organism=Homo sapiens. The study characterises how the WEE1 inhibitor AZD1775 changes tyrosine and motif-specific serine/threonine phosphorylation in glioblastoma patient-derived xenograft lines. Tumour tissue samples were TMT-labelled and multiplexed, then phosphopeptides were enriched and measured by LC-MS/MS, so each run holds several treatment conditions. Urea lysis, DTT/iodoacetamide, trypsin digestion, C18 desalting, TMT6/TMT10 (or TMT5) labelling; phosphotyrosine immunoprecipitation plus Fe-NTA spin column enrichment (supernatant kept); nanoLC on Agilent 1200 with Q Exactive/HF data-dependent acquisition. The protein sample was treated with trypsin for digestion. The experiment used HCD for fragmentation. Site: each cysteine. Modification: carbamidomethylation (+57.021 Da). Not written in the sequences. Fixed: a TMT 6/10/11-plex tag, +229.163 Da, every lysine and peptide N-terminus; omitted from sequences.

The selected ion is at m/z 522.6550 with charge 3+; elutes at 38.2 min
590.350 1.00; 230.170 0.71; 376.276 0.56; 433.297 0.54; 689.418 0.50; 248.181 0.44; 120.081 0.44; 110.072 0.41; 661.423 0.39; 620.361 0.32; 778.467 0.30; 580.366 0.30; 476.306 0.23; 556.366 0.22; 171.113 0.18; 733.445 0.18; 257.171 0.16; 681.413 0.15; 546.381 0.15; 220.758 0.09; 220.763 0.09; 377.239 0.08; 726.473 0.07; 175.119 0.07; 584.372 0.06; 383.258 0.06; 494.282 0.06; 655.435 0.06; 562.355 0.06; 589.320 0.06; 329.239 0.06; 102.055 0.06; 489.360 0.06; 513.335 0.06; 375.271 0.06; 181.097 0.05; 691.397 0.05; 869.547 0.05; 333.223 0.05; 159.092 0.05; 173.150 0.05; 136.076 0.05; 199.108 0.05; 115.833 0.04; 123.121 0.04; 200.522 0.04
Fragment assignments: 376.276: y1 +K, 433.297: y2 +G, 580.366: y3 +F, 681.413: y4 +T, 778.467: y5 +P, 377.239: b1 +F, 476.306: b2 +V, 590.350: b3 +N, 689.418: b4 +V, 562.355: a3, 661.423: a4, 171.113: int. PT-CO, 181.097: int. PT-H2O, 199.108: int. PT, 120.081: imm. F, 230.170: intact tag
Best match: FVNVVPTFGK, 0.99
Mods: only the fixed ones; Elemental formula: C70[13C]8H122N14[15N]2O17; Mass error: +3.1 ppm; Backbone bonds with an ion: 9 of 9; Source protein: Ubiquitin-like FUBI-ribosomal protein eS30 fusion protein (FAU, P62861); Protein positions: 116-125; Measured neutral mass: 1564.943 Da